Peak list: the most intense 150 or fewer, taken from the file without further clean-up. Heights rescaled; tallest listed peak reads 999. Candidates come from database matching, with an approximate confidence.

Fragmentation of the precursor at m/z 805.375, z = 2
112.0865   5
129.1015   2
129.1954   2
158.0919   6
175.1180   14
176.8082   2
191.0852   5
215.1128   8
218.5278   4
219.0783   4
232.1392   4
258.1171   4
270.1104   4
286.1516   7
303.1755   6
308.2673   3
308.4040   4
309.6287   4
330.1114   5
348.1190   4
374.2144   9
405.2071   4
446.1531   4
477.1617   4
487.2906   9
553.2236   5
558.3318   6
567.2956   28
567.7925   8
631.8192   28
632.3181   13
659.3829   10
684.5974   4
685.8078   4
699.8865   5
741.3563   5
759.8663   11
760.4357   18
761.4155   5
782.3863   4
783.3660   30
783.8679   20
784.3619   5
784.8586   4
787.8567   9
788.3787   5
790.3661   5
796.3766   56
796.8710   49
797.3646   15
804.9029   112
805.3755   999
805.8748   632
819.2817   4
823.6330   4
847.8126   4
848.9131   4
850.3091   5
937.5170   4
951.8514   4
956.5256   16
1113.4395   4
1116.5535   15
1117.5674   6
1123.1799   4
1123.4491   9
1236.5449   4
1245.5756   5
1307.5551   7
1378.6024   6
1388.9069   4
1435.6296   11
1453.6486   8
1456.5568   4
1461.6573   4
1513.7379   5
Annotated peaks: 175.1180 y1 | 232.1392 y2 | 303.1755 y3 | 374.2144 y4 | 487.2906 y5 | 558.3318 y6 | 659.3829 y7 | 760.4357 y8 | 567.2956 y11++ | 631.8192 y12++ | 219.0783 b2 | 348.1190 b3 | 477.1617 b4 | 850.3091 b7 | 1123.4491 b10 | 1236.5449 b11 | 1307.5551 b12 | 1378.6024 b13 | 1435.6296 b14 | 158.0919 y1-NH3 | 215.1128 y2-NH3 | 286.1516 y3-NH3 | 956.5256 y10-NH3 | 1116.5535 y11-NH3 | 1245.5756 y12-NH3 | 1461.6573 y14-NH3 | 330.1114 b3-H2O | 553.2236 b10-H2O++ | 191.0852 a2 | 796.3766 precursor-H2O++ | 805.3755 precursor++ | 112.0865 immonium R-NH3 | 567.7925 y11++ isotope | 632.3181 y12++ isotope | 796.8710 precursor-H2O++ isotope | 805.8748 precursor++ isotope
Peptide call: MSEEC[+57.0215]GRTTALAAGR
Confidence: almost certain
Mods: carbamidomethylation on C5; Explained intensity: 86%; Measured neutral mass: 1608.735 Da; Residues whose order the peaks leave open: M1-S2, C5-R7

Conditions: Recorded for this sample: run type: standard. How were the ions fragmented? By HCD. The sample consists of synthetic peptides.